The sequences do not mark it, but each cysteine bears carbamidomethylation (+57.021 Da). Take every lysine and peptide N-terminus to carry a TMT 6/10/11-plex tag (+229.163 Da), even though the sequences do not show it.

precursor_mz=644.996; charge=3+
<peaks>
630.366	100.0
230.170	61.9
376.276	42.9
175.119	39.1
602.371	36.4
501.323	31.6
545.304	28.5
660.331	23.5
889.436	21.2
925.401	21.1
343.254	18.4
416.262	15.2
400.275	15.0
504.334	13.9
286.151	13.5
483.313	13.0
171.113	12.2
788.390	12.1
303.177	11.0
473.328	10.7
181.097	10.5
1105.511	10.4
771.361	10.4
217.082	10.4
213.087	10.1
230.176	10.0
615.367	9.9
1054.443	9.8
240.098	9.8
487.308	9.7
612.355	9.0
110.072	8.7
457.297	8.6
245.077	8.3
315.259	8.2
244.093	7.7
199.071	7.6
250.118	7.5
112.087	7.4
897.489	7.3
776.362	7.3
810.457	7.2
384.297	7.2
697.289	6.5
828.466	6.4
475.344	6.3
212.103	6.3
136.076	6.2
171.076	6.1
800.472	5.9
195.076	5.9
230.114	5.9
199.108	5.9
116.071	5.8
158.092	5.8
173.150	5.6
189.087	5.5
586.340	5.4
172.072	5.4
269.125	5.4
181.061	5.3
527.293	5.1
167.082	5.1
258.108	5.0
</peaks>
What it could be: {"LGTEPTSETQDELQR": 0.99}
Modified residues: only the fixed ones
Theoretical neutral mass: 1931.9639 Da
Intensity explained: 72%
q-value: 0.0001
Protein: Nuclear valosin-containing protein-like (NVL, O15381)
Position in protein: 516-530
Explained peaks: y1 175.119, y2 303.177, y3 416.262, y4 545.304, y5 660.331, y6 788.390, y7 889.436, y9 1105.511, b1 343.254, b2 400.275, b3 501.323, b4 630.366, b6 828.466, y1-17 158.092, y2-17 286.151, y4-18 527.293, y6-17 771.361, b3-18 483.313, b4-18 612.355, b6-18 810.457, b7-18 897.489, a1 315.259, a3 473.328, a4 602.371, a6 800.472, internal TS-18 171.076, internal PT-28 171.113, internal PT-18 181.097, internal TS 189.087, internal SE-18 199.071, internal PT 199.108, internal TQ-18 212.103, internal SE 217.082, internal TQ 230.114, internal QD 244.093, internal DE 245.077, imm. R-17 112.087, intact tag 230.170

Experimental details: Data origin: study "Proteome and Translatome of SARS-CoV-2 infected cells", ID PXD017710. The material is from Homo sapiens. Sample conditions: run type: fraction series; material: cells; fraction: 1. Protease: trypsin. Peptides were fragmented with HCD and the spectra were recorded on Q Exactive HF.